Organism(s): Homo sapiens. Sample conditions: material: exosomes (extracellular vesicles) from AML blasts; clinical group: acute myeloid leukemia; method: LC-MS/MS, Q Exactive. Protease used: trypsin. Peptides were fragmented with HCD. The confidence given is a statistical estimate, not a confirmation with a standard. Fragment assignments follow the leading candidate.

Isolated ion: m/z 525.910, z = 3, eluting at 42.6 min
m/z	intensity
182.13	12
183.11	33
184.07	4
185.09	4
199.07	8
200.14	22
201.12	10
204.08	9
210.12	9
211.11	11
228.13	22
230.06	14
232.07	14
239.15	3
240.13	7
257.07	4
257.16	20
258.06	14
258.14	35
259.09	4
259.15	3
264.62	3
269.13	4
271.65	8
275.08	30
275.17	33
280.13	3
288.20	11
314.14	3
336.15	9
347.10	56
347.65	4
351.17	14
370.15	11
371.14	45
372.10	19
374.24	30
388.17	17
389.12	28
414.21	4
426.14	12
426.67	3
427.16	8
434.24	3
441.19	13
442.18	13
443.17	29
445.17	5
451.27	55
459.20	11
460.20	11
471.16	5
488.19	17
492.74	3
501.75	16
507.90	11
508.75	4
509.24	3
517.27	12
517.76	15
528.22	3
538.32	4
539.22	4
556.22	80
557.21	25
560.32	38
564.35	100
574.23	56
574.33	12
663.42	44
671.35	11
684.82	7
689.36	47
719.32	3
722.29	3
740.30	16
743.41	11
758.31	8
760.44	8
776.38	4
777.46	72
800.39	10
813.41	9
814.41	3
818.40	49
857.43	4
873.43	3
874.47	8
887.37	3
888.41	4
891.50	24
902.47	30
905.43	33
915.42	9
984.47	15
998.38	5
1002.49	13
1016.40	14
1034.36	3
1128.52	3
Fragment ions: 275.17 is y2 +QK, 374.24 is y3 +V, 560.32 is y4 +W, 689.36 is y5 +E, 818.40 is y6 +E, 905.43 is y7 +S, 1002.49 is y8 +P, 501.75 is y8^2, 228.13 is b2 +QV, 388.17 is b3 +C(cam), 459.20 is b4 +A, 574.23 is b5 +D, 758.31 is b7 +PS, 1016.40 is b9 +EE, 257.16 is y2-H2O, 258.14 is y2-NH3, 671.35 is y5-H2O, 800.39 is y6-H2O, 888.41 is y7-NH3, 984.47 is y8-H2O, 492.74 is y8-H2O^2, 210.12 is b2-H2O, 211.11 is b2-NH3, 370.15 is b3-H2O, 371.14 is b3-NH3, 441.19 is b4-H2O, 442.18 is b4-NH3, 556.22 is b5-H2O, 557.21 is b5-NH3, 740.30 is b7-H2O, 998.38 is b9-H2O, 200.14 is a2, 185.09 is internal-PS, 204.08 is internal-C(cam)A-CO, 232.07 is internal-C(cam)A, 259.09 is internal-EE, 314.14 is internal-PSE, 347.10 is internal-C(cam)AD, 414.21 is internal-WVQ, 427.16 is internal-EEW-H2O, 443.17 is internal-PSEE, 445.17 is internal-EEW
Sequence: QVC(cam)ADPSEEWVQK
Confidence in the match: 0.99
Matched intensity: 53%
Measured neutral mass: 1574.708 Da